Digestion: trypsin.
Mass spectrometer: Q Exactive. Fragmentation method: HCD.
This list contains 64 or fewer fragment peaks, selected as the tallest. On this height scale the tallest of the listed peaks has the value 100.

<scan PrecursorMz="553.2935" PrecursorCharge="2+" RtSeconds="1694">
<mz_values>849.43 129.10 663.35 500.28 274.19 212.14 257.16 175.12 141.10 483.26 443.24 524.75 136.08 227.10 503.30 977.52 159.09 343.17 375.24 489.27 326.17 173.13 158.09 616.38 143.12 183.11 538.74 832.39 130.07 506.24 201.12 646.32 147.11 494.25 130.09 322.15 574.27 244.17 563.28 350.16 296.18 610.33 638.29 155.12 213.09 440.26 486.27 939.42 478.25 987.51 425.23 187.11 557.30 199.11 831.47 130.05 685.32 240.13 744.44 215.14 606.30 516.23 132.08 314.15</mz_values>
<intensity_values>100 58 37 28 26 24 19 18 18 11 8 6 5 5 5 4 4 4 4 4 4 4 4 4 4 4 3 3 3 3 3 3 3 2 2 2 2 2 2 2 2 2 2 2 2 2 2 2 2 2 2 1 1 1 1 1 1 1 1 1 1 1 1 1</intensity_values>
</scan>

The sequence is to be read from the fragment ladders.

Precursor: m/z 553.2935; charge: 2+; neutral mass: 1104.572 Da.

Stepping through the y ions from the C-terminus, beginning from water plus a proton (19.018):
y1 175.12: +156.10 = R
y2 274.19: +99.07 = V
y4 500.28: +226.09 = a gap that fits E + P (order open)
y5 663.35: +163.07 = Y
y6 849.43: +186.08 = W
y7 977.52: +128.09 = K
From the last y ion to the whole peptide (MH+): 128.06 = A with the terminal +57.02

b series, N-terminal end first, starting from the mass of a proton (1.007):
b2 257.16: +256.15 = a gap that fits K + Q (order open)
b3 443.24: +186.08 = W
b4 606.30: +163.06 = Y

From these steps alone: [+57.0215]-AKWY(226.09 Da)VR.

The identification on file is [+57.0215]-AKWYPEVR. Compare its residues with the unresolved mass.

226.09 = PE (calculated 226.095)
Its calculated mass is 1104.572 Da, and the precursor gives 1104.572.

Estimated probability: 85%
Peaks accounted for: 136.08 immonium Y | 158.09 y1-NH3+ | 159.09 immonium W | 175.12 y1+ | 199.11 int(PE-CO) | 227.10 int(PE) | 240.13 b2-NH3+ | 257.16 b2+ | 274.19 y2+ | 326.17 int(PEV) | 343.17 b5-H2O++ | 425.23 b3-H2O+ | 443.24 b3+ | 478.25 int(KWY) | 483.26 y4-NH3+ | 489.27 y7++ | 500.28 y4+ | 606.30 b4+ | 646.32 y5-NH3+ | 663.35 y5+ | 849.43 y6+ | 977.52 y7+